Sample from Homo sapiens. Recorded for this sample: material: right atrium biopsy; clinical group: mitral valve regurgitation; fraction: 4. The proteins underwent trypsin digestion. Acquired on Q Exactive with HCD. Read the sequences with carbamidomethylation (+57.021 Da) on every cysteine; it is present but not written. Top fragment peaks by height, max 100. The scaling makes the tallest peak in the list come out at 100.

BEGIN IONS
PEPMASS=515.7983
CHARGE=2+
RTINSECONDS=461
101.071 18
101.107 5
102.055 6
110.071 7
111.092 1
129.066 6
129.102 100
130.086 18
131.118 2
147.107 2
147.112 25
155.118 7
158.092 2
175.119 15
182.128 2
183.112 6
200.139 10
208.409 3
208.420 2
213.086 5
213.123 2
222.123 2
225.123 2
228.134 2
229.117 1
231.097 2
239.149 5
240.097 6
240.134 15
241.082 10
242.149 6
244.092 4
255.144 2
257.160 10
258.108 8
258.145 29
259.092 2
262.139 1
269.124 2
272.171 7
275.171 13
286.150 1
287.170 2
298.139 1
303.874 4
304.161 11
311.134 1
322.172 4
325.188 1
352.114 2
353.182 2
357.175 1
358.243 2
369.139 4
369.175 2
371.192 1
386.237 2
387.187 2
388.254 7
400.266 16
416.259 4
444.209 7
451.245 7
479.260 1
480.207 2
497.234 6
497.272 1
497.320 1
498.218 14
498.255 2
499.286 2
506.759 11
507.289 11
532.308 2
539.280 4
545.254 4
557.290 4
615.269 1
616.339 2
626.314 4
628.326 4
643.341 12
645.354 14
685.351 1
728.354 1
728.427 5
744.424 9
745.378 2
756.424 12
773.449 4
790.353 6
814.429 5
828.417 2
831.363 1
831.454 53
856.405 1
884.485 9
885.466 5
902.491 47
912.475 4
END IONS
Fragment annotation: 147.112: y1 | 275.171: y2 | 388.254: y3 | 645.354: y5 | 744.424: y6 | 831.454: y7 | 902.491: y8 | 200.139: b2 | 287.170: b3 | 386.237: b4 | 258.145: b5 2+ | 643.341: b6 | 322.172: b6 2+ | 756.424: b7 | 884.485: b8 | 129.102: y1-H2O | 130.086: y1-NH3 | 257.160: y2-H2O | 499.286: y4-NH3 | 628.326: y5-NH3 | 814.429: y7-NH3 | 885.466: y8-NH3 | 182.128: b2-H2O | 183.112: b2-NH3 | 497.272: b5-H2O | 498.255: b5-NH3 | 626.314: b6-NH3 | 101.107: a1 | 358.243: a4 | 728.427: a7 | 507.289: precursor-NH3 2+ | 229.117: int VE | 240.097: int EQ-H2O | 242.149: int QL | 258.108: int EQ | 353.182: int EQL-H2O | 357.175: int VEQ | 371.192: int EQL | 387.187: int ASVE | 444.209: int SVEQ | 101.071: imm Q | 102.055: imm E
Assignment: KASVEQLQK
Confidence: 99%
Modifications: none | Theoretical neutral mass: 1029.5819 Da | Precursor error: +0.2 ppm | Matched intensity: 67% | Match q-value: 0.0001 | Protein: Peptide-N(4)-(N-acetyl-beta-glucosaminyl)asparagine amidase (NGLY1, Q96IV0) | Protein positions: 92-100 | Taxon: Homo sapiens | Observed mass: 1029.582 Da | Order not fixed by the main ion series: none